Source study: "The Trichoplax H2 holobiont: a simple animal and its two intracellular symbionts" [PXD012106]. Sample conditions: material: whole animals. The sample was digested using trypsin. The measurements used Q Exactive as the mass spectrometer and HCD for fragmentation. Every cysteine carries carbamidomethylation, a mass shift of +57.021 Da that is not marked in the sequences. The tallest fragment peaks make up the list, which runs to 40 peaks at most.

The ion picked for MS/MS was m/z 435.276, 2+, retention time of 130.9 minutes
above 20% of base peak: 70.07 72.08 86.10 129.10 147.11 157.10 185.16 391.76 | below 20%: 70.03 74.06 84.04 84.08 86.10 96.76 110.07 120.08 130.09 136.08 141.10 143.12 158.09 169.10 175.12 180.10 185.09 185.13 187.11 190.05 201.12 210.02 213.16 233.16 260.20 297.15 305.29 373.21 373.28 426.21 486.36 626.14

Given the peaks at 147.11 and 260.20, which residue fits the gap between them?
Observed 113.09, residue mass 113.08, matched to leucine or isoleucine (L/I).

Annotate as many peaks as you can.
147.11 is y1 +K, 260.20 is y2 +L, 373.28 is y3 +L, 486.36 is y4 +I, 391.76 is y7^2 +PAQ, 185.09 is b2 +SP, 129.10 is y1-H2O, 130.09 is y1-NH3, 157.10 is a2, 141.10 is int(PA-CO), 169.10 is int(PA), 297.15 is int(PAQ), 70.07 is immonium P, 84.04 is immonium Q-NH3, 84.08 is immonium K-NH3, 86.10 is immonium L/I

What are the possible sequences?
* SPAQILLK, very high, 98%

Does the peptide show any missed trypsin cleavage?
There are none.

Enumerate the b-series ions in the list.
b2.